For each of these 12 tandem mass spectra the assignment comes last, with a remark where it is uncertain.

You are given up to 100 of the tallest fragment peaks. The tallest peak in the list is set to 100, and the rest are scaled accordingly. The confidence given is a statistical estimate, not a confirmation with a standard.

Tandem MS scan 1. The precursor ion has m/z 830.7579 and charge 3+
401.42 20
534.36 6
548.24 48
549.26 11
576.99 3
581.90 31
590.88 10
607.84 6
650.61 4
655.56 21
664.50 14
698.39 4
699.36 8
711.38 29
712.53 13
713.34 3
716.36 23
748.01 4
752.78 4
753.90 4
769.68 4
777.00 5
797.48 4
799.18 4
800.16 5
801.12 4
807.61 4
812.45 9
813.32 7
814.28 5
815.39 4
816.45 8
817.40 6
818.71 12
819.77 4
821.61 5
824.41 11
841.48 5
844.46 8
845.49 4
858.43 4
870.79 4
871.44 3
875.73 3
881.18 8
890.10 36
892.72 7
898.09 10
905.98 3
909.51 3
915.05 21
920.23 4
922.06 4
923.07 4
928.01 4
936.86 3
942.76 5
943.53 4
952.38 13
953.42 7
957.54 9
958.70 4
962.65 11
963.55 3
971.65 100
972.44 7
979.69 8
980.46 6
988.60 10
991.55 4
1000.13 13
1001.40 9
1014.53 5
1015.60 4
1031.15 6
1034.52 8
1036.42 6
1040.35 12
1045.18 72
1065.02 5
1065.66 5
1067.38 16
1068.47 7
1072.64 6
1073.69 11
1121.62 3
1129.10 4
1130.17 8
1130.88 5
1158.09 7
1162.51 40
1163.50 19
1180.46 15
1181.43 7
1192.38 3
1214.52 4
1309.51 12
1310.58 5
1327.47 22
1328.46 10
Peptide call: unassigned

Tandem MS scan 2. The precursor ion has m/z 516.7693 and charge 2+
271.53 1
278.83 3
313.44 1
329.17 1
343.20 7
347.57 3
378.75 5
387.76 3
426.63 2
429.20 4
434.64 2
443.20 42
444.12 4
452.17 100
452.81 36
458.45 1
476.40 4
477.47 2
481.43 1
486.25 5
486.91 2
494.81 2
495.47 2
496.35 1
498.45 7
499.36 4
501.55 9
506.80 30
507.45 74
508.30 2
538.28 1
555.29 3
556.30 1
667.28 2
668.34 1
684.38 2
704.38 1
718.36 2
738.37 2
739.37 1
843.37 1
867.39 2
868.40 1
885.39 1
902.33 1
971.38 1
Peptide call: EKADLEAEK
Assignment confidence: uncertain, 40%
Annotated peaks: y4 = 476.40, y8^2+ = 452.17, precursor-H2O^2+ = 507.45, y4 isotope = 477.47

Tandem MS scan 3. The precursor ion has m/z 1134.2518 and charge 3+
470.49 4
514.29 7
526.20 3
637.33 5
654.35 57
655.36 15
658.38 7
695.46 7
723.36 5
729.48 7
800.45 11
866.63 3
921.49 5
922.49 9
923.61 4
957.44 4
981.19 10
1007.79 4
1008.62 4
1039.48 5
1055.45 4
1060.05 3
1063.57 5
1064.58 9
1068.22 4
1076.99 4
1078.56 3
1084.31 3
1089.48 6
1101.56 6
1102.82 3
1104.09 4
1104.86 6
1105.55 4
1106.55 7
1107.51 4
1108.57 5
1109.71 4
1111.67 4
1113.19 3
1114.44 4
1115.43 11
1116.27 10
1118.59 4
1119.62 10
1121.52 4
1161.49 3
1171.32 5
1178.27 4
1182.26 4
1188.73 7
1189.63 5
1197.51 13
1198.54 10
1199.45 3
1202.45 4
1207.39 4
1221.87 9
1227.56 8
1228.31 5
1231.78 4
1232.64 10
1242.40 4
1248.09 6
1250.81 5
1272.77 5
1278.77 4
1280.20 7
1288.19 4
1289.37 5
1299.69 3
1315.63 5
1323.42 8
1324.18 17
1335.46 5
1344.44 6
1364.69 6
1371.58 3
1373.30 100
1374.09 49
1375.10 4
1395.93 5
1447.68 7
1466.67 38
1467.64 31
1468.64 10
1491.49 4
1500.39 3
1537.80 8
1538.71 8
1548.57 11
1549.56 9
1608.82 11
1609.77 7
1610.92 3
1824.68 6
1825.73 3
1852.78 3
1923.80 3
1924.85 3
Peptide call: no peptide assigned

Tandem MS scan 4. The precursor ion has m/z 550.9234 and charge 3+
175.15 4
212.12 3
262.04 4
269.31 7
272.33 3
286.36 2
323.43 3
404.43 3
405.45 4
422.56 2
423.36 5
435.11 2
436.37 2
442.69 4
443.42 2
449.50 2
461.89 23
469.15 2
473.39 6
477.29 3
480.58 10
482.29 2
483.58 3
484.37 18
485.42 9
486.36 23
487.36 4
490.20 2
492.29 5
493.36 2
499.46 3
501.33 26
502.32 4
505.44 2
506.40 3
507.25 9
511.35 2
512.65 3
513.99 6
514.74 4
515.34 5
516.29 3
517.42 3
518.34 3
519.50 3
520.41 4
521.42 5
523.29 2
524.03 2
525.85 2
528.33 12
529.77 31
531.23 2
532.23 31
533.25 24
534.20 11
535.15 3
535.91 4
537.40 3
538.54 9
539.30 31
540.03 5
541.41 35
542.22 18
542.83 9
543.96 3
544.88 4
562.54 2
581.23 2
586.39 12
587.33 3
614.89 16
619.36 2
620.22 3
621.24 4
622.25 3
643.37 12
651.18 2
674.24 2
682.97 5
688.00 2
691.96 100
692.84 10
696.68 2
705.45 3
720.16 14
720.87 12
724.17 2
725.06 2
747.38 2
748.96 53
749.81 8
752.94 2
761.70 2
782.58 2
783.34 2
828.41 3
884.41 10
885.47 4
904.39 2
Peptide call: GPGGPGGPEGNEQRGER
Assignment confidence: secure, 99%
Modified residues: none
Mass error: -1.4 ppm
Source protein: RRM domain-containing protein (BEMITA_LOCUS9693, A0A9P0AGH0)
Annotated peaks: y1 = 175.15, y10^2+ = 586.39, y11^2+ = 614.89, y12^2+ = 643.37, y13^2+ = 691.96, y13^3+ = 461.89, y14^2+ = 720.16, y15^2+ = 748.96, y16^3+ = 532.23, b3 = 212.12

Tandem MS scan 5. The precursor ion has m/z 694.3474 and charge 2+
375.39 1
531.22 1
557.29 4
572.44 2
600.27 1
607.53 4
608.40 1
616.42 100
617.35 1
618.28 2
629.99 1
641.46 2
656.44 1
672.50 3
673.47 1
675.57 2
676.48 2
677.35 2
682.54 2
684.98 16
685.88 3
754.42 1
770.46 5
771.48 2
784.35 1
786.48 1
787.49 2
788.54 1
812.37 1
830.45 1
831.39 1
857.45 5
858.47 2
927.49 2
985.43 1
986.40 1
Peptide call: GVPC[+45.9877]QSPAQSIVR
Assignment confidence: probable, 95%
Modified residues: methylthio (MMTS) blocking on C4
Mass error: +3.9 ppm
Annotated peaks: y7 = 770.46, y8 = 857.45, y11^2+ = 616.42, b6 = 618.28, precursor-H2O^2+ = 684.98, y7 isotope = 771.48, y8 isotope = 858.47

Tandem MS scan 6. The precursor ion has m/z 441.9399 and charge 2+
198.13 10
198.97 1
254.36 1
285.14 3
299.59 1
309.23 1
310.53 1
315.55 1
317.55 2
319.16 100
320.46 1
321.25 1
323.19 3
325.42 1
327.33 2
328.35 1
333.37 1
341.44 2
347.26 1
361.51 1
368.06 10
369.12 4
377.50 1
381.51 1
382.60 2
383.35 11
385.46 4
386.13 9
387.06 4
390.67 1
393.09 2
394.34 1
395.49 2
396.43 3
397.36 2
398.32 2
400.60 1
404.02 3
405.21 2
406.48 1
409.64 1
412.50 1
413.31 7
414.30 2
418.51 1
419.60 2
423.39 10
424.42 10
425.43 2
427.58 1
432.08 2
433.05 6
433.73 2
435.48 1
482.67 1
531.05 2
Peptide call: none found

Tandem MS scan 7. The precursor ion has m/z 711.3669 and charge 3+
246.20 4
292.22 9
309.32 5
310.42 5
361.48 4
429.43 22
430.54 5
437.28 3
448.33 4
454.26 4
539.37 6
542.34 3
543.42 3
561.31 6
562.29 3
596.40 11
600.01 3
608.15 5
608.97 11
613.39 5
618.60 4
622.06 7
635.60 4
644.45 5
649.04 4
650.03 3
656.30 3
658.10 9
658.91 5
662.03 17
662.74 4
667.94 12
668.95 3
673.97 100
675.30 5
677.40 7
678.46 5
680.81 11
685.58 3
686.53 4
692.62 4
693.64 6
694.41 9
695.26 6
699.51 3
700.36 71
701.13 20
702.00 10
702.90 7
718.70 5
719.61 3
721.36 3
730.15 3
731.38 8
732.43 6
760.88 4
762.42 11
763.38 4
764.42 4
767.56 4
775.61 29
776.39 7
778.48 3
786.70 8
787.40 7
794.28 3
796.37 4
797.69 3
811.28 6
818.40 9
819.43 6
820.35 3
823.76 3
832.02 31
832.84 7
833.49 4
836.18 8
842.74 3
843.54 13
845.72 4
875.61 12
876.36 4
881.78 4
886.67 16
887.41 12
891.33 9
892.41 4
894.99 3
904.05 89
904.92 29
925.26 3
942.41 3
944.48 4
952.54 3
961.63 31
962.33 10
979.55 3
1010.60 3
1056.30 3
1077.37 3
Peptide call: unidentified

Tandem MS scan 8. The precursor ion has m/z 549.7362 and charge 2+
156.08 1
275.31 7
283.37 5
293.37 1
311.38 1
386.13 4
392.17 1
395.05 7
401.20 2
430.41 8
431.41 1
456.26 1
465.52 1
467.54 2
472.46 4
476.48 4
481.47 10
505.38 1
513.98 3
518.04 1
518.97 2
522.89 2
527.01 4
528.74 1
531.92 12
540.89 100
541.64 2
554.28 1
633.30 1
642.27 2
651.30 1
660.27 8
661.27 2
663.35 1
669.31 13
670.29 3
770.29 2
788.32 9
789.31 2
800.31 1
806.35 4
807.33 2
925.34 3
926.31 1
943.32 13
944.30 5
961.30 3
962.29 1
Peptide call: FYKDDHHH
Assignment confidence: probable, 85%
Modified residues: none
Mass error: -9.1 ppm
Annotated peaks: y1 = 156.08, y5 = 660.27, y6 = 788.32, b4 = 554.28, b5 = 669.31, b6 = 806.35, b7 = 943.32, y6-H2O = 770.29, b7-H2O = 925.34, precursor-H2O^2+ = 540.89, y5 isotope = 661.27, b5 isotope = 670.29, b6 isotope = 807.33, b7 isotope = 944.30

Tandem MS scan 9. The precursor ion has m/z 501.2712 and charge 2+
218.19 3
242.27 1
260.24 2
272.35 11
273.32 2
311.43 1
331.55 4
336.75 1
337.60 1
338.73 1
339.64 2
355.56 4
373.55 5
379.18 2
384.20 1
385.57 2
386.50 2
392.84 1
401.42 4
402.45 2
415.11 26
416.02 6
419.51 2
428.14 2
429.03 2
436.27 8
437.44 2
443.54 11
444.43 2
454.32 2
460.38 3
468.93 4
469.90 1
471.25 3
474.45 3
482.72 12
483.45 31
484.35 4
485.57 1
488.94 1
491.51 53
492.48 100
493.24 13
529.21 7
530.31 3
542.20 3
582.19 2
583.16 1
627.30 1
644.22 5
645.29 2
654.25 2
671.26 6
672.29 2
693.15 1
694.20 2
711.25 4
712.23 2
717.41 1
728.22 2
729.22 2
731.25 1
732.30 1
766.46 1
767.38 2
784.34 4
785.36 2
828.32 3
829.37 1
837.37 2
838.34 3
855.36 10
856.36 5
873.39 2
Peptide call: QRQEELAK
Assignment confidence: probable, 85%
Modified residues: none
Mass error: -2.3 ppm
Source protein: Eukaryotic translation initiation factor 3 subunit J (BEMITA_LOCUS10201, A0A9P0AIS3)
Annotated peaks: y2 = 218.19, y4 = 460.38, b4 = 542.20, b5 = 671.26, b6 = 784.34, b7 = 855.36, b6-NH3 = 767.38, b7-H2O = 837.37, b7-NH3 = 838.34, precursor-H2O^2+ = 492.48, b5 isotope = 672.29, b6 isotope = 785.36

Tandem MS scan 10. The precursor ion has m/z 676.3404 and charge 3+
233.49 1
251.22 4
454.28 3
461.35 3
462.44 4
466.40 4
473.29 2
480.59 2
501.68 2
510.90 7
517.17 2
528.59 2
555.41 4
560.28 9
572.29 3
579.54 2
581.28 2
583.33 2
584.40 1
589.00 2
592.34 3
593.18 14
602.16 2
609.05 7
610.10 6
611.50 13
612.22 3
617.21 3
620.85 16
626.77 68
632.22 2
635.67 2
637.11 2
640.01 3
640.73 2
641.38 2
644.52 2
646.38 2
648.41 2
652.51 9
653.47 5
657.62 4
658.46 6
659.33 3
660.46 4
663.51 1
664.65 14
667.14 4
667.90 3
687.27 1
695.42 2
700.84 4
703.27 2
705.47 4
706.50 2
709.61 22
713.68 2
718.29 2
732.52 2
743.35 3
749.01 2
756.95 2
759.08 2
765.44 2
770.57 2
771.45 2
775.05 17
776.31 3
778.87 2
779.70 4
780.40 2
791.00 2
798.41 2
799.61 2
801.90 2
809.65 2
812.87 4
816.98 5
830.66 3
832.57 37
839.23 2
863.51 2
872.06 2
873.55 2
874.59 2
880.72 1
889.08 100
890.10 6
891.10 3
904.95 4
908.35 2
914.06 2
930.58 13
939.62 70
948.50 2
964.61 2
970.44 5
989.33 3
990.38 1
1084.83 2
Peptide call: ALHKNNNDIVNAIMDLTM
Assignment confidence: secure, 98%
Modified residues: none
Mass error: +0.9 ppm
Annotated peaks: y2 = 251.22, b10^2+ = 560.28, b13^2+ = 709.61, b14^2+ = 775.05, b15^2+ = 832.57, b16^2+ = 889.08, b17^2+ = 939.62, b17^3+ = 626.77, b17-H2O^2+ = 930.58, b17-H2O^3+ = 620.85, b16^3+ or y5-NH3 = 593.18

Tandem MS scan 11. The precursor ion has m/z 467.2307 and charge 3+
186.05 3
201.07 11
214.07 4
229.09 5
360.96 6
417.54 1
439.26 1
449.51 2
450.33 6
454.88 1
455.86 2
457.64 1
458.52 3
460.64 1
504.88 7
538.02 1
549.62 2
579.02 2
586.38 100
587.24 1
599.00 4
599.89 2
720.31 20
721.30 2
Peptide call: DIYDKFGEDGLK
Assignment confidence: uncertain, 45%
Annotated peaks: y9^2+ = 504.88, y10^2+ = 586.38, b2 = 229.09, a2 = 201.07

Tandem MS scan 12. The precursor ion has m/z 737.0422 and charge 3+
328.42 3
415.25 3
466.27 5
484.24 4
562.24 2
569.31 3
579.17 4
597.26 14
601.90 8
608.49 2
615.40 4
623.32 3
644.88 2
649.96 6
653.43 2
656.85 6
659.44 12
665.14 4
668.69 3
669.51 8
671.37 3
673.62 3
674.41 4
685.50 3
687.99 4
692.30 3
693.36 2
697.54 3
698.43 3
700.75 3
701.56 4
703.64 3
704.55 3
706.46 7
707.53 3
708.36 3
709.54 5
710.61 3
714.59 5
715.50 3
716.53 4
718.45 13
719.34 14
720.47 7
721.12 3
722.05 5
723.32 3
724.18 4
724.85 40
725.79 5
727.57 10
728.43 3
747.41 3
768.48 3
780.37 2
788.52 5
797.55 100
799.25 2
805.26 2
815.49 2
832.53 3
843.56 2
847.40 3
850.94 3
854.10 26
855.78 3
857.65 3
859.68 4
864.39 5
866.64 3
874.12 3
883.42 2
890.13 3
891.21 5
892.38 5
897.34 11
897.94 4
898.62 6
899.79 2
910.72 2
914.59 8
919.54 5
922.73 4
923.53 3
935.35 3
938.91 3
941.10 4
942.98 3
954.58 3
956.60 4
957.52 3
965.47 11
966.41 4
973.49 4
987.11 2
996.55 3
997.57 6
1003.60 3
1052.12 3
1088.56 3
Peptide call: none found

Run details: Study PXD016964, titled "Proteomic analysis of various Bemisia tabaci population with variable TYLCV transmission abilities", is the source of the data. Taxonomy: Bemisia tabaci. Adults ground in liquid nitrogen, TCA-acetone precipitation, urea solubilisation, DTT reduction, MMTS blocking, trypsin digestion, SPE desalting; nanoLC C18 on LTQ Orbitrap Velos, top-10 DDA, triplicate injections with blanks. Conditions of this sample: material: whole adult insects; medium: cotton seedlings. The peptides come from proteins digested with trypsin. MS used: LTQ Orbitrap Velos. MS2 resolution: low (0.5 m/z tolerance).